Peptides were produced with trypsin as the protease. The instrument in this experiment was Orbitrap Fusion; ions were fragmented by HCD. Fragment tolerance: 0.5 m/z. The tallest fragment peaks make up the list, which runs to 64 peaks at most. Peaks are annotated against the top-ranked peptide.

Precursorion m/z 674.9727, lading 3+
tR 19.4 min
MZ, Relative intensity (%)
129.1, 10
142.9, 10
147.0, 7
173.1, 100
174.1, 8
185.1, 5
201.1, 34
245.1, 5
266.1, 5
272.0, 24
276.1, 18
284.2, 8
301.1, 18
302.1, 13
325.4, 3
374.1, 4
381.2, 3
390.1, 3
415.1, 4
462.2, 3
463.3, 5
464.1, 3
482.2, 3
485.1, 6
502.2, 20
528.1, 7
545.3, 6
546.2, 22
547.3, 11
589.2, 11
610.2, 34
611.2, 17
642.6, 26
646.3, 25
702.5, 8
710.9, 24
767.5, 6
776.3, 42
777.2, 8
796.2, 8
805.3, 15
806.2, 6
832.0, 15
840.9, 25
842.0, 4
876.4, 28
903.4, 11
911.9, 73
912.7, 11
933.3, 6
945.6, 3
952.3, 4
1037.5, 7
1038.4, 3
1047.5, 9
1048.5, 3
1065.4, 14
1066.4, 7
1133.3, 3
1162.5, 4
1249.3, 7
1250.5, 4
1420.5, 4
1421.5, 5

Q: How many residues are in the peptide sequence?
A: The peptide has 19 residues.

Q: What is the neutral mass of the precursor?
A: 2021.896 Da, which is the difference m/z − 1.00728 multiplied by 3.

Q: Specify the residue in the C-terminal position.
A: Residue: arginine (R).

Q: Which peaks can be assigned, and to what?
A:
* 173.1 = a2
* 201.1 = b2
* 272.0 = b3
* 276.1 = y2
* 502.2 = y4
* 589.2 = y5
* 610.2 = b12²⁺
* 646.3 = y18³⁺
* 710.9 = y13²⁺
* 776.3 = y14²⁺
* 805.3 = y7
* 806.2 = y7 isotope
* 832.0 = y15-H2O²⁺
* 840.9 = y15²⁺
* 876.4 = y16²⁺
* 903.4 = y17-NH3²⁺ or y17-H2O²⁺
* 911.9 = y17²⁺
* 933.3 = y8
* 1047.5 = y9
* 1048.5 = y9 isotope
* 1162.5 = y10
* 1420.5 = y13

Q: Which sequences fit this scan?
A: {"SIAAEMGNSDNKDTSPETR": 0.99}

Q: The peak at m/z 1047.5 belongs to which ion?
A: m/z 1047.5 is labelled y9, which refers to the last 9 residues (NKDTSPETR), charge 1+.

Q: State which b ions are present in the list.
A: b2, b3 and b12.

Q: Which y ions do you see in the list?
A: y2, y4, y5, y7, y8, y9, y10, y13, y14, y15, y16, y17 and y18.